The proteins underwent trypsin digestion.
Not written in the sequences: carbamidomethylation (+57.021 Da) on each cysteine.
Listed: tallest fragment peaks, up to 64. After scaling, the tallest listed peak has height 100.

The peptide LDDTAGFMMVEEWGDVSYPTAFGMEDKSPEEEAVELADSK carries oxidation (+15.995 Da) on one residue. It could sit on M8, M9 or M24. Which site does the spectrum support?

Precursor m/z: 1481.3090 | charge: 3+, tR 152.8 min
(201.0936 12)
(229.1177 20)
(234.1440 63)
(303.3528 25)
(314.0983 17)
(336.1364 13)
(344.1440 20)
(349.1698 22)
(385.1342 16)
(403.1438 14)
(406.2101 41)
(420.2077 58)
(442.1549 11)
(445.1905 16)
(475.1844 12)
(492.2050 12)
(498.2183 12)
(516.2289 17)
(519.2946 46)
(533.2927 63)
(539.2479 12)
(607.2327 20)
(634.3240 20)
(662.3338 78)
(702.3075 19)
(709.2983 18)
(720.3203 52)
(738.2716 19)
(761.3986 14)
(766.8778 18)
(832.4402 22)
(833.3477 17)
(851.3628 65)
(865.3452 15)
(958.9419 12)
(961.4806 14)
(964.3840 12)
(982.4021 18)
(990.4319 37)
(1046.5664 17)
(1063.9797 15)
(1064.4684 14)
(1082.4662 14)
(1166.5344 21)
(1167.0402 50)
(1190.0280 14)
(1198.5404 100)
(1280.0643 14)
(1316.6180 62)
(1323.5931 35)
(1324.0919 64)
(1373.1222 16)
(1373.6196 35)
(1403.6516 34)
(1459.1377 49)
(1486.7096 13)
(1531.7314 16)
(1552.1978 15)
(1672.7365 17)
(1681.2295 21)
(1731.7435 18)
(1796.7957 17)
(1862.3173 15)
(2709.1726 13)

M24 is the site: LDDTAGFMMVEEWGDVSYPTAFGM[Oxidation]EDKSPEEEAVELADSK. M24, not M9, is consistent with y18 2+ at 990.4319, y22 2+ at 1198.5404 and y27 2+ at 1459.1377. b8 at 851.3628, y22 2+ at 1198.5404 and y27 2+ at 1459.1377 will fit M24 but will not fit M8.

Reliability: 0.99
Ion assignments: 234.1440: y2; 349.1698: y3; 420.2077: y4; 533.2927: y5; 662.3338: y6; 761.3986: y7; 832.4402: y8; 961.4806: y9; 1316.6180: y12; 1403.6516: y13; 1531.7314: y14; 990.4319: y18 2+; 1063.9797: y19 2+; 1198.5404: y22 2+; 1280.0643: y23 2+; 1323.5931: y24 2+; 1373.1222: y25 2+; 1459.1377: y27 2+; 1552.1978: y28 2+; 1681.2295: y30 2+; 229.1177: b2; 344.1440: b3; 445.1905: b4; 516.2289: b5; 720.3203: b7; 851.3628: b8; 982.4021: b9; 1166.5344: y22-CH4SO 2+; 1190.0280: y22-NH3 2+; 1672.7365: y30-NH3 2+; 498.2183: b5-H2O; 702.3075: b7-H2O; 833.3477: b8-H2O; 964.3840: b9-H2O; 336.1364: internal-GFM; 403.1438: internal-DDTA; 1167.0402: y22-CH4SO 2+ 13C; 1324.0919: y24 2+ 13C; 1373.6196: y25 2+ 13C